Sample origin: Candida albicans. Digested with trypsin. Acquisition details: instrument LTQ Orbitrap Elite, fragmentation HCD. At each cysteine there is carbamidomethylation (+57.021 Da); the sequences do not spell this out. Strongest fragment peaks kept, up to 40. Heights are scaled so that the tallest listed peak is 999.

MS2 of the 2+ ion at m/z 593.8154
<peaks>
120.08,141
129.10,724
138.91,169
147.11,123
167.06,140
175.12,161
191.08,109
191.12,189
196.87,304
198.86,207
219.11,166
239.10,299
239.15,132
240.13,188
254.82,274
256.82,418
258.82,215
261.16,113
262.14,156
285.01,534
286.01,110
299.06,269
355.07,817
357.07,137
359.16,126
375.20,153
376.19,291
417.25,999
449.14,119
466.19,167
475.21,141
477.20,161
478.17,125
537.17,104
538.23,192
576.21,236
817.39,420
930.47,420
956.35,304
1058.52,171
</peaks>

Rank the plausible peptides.
* KQIAQQDAER (99%)

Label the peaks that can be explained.
175.12 -> y1, 239.15 -> b2-18, 240.13 -> b2-17, 375.20 -> y3, 817.39 -> y7, 930.47 -> y8, 1058.52 -> y9

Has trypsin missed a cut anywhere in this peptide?
Missed sites: 1, after K1.

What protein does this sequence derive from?
Prohibitin (PHB1, Q59SS4), residues 186 to 195 (other genes whose proteins hold it: 1).

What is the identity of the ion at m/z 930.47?
The peak at m/z 930.47 is the ion y8, which here means the last 8 residues (IAQQDAER), charge 1+.